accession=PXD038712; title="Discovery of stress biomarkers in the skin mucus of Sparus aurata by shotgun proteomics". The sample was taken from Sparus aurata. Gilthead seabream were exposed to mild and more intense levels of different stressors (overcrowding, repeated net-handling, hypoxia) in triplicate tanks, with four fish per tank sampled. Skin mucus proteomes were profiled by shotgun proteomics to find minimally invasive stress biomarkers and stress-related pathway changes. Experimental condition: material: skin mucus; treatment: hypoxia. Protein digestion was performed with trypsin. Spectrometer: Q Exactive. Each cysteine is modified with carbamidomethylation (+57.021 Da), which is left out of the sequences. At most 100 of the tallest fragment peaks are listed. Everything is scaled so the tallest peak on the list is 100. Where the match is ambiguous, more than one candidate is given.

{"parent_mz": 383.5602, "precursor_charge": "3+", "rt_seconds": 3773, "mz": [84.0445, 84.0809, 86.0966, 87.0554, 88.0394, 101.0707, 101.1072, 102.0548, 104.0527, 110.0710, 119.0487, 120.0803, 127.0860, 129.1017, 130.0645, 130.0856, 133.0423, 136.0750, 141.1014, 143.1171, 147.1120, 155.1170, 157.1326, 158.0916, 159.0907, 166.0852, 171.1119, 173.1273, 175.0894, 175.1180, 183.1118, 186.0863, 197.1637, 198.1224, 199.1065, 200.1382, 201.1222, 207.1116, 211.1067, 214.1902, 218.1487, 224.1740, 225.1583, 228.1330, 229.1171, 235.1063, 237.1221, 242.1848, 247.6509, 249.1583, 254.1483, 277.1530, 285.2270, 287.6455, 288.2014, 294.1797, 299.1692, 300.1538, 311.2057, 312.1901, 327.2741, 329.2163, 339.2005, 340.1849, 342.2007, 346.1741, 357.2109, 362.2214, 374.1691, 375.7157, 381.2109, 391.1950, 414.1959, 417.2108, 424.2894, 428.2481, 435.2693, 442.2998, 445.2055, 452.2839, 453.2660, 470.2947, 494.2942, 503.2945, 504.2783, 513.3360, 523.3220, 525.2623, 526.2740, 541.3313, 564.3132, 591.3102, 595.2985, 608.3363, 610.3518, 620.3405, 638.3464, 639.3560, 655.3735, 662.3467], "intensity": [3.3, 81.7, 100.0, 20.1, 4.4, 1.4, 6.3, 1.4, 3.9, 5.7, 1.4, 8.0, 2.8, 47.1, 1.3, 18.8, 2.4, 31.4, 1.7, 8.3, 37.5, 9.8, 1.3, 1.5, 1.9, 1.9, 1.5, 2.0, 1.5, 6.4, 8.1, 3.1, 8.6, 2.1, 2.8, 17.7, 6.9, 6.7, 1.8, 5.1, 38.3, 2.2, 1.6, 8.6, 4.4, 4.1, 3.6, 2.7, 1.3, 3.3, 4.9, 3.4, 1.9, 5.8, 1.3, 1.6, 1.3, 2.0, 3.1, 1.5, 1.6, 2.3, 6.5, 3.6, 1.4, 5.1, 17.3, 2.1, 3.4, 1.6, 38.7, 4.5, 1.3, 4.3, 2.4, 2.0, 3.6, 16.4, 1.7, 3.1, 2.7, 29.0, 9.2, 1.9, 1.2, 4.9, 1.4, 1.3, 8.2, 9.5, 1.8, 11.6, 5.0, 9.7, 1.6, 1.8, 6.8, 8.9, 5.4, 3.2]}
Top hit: KIDLANIYAK
Posterior probability: 80%
Lower-ranked matches: KIDLANLYAK, 15%
Peak assignments, taking the likeliest candidate:
147.1120: y1
218.1487: y2
381.2109: y3
494.2942: y4
247.6509: y4^2
608.3363: y5
242.1848: b2
357.2109: b3
470.2947: b4
541.3313: b5
655.3735: b6
129.1017: y1-H2O
130.0856: y1-NH3
200.1382: y2-H2O
201.1222: y2-NH3
591.3102: y5-NH3
662.3467: y6-NH3
224.1740: b2-H2O
225.1583: b2-NH3
339.2005: b3-H2O
340.1849: b3-NH3
452.2839: b4-H2O
453.2660: b4-NH3
523.3220: b5-H2O
638.3464: b6-NH3
101.1072: a1
214.1902: a2
329.2163: a3
442.2998: a4
513.3360: a5
158.0916: int AN-CO
186.0863: int AN
207.1116: int YA-CO
228.1330: int NI
229.1171: int ID
235.1063: int YA
249.1583: int IY-CO
277.1530: int IY
299.1692: int LAN
300.1538: int DLA
342.2007: int IDL
391.1950: int NIY
414.1959: int DLAN
84.0809: K-NH3 immonium
86.0966: L/I immonium
87.0554: N immonium
88.0394: D immonium
136.0750: Y immonium